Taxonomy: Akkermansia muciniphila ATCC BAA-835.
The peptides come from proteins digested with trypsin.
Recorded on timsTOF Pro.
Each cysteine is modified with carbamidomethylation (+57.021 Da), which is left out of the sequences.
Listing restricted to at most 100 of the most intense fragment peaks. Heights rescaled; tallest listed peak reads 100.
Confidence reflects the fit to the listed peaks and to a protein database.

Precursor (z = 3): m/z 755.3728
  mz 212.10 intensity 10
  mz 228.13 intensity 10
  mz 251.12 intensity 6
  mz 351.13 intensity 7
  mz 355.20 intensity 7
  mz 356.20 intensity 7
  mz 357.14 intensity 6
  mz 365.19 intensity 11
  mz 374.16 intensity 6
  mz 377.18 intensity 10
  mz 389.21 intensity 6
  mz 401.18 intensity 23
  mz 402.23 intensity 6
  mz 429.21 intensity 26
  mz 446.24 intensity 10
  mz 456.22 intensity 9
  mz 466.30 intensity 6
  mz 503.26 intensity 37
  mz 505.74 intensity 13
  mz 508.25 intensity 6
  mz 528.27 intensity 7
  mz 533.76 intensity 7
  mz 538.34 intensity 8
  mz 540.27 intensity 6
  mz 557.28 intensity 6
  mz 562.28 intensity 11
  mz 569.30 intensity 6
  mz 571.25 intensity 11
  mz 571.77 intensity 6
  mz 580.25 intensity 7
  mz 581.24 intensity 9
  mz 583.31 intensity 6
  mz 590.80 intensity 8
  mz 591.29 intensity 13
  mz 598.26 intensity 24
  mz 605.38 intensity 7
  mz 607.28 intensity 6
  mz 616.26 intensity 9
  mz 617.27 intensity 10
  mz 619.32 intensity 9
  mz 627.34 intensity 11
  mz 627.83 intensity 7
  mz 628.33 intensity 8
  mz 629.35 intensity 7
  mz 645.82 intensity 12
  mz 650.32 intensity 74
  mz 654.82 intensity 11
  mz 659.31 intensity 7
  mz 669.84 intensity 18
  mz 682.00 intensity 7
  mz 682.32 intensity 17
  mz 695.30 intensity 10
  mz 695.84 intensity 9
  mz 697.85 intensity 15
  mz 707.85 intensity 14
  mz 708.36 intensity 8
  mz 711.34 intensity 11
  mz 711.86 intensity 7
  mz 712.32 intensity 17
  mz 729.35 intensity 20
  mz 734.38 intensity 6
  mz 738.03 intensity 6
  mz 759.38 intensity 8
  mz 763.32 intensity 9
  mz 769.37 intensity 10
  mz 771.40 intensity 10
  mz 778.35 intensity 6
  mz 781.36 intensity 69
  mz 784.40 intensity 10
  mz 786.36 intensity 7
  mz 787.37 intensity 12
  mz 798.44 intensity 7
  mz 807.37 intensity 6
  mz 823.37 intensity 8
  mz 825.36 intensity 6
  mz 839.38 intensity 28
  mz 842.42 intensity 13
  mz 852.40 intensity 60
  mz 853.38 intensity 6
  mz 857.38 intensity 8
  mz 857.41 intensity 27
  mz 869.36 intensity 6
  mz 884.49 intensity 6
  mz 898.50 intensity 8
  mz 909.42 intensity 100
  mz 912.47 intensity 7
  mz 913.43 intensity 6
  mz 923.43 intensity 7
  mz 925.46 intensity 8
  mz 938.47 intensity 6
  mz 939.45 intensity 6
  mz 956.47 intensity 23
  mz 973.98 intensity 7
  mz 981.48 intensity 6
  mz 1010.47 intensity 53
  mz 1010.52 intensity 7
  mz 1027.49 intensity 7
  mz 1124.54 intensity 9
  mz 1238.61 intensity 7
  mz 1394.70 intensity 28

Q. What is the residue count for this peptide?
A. 26 residues in total.

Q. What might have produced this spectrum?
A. NANTGTGIGAVAGGLTGAMFGGGNAK (confidence 0.99)

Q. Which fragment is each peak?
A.
b4	401.18
y5-NH3	429.21
y5	446.24
y6	503.26
y11^2	505.74
y12^2	562.28
y13^2	590.80
b7-H2O	598.26
b7	616.26
y15-H2O^2	645.82
y7	650.32
y15^2	654.82
y16-NH3^2	695.84
b8-H2O	711.34
b8-NH3	712.32
b8	729.35
y18-H2O^2	759.38
y8	781.36
y9	852.40
b10	857.41
y10	909.42
b11-H2O	938.47
b11-NH3	939.45
b11	956.47
y23-H2O^2	973.98
y11	1010.47
b14-NH3	1124.54
b17-H2O	1394.70

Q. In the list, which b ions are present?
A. b4, b7, b8, b10 and b11.

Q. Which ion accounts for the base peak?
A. Peak at m/z 909.42, assigned y10: the last 10 residues (GAMFGGGNAK), charge 1+.